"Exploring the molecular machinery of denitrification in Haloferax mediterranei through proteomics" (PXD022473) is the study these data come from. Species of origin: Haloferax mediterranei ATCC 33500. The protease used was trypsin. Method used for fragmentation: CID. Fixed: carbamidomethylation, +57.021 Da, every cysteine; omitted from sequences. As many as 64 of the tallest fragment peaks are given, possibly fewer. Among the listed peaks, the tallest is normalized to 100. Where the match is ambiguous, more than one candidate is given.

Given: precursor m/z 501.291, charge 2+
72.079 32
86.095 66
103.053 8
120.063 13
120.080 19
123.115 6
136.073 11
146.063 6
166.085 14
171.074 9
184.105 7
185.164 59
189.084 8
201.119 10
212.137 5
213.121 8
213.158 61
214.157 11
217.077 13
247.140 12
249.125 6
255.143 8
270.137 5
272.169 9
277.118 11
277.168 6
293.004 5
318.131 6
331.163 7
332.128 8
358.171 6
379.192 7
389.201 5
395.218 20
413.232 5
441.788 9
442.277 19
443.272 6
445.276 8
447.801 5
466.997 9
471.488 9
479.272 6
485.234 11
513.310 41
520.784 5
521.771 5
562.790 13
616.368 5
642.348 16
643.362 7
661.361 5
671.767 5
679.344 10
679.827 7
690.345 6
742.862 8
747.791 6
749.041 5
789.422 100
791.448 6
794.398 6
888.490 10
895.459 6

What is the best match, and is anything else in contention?
IVFEAGIPR, 0.99

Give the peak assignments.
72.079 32 imm V
86.095 66 imm L/I
103.053 8 n/a
120.063 13 n/a
120.080 19 imm F
123.115 6 n/a
136.073 11 n/a
146.063 6 n/a
166.085 14 n/a
171.074 9 n/a
184.105 7 n/a
185.164 59 a2
189.084 8 n/a
201.119 10 n/a
212.137 5 n/a
213.121 8 n/a
213.158 61 b2
214.157 11 n/a
217.077 13 n/a
247.140 12 VF internal
249.125 6 n/a
255.143 8 y2-NH3
270.137 5 n/a
272.169 9 y2
277.118 11 FE internal
277.168 6 n/a
293.004 5 n/a
318.131 6 n/a
331.163 7 n/a
332.128 8 n/a
358.171 6 n/a
379.192 7 n/a
389.201 5 n/a
395.218 20 y7^2+
413.232 5 n/a
441.788 9 n/a
442.277 19 y4
443.272 6 n/a
445.276 8 n/a
447.801 5 n/a
466.997 9 n/a
471.488 9 n/a
479.272 6 n/a
485.234 11 n/a
513.310 41 y5
520.784 5 n/a
521.771 5 n/a
562.790 13 n/a
616.368 5 n/a
642.348 16 y6
643.362 7 n/a
661.361 5 n/a
671.767 5 n/a
679.344 10 n/a
679.827 7 n/a
690.345 6 n/a
742.862 8 n/a
747.791 6 n/a
749.041 5 n/a
789.422 100 y7
791.448 6 n/a
794.398 6 n/a
888.490 10 y8
895.459 6 n/a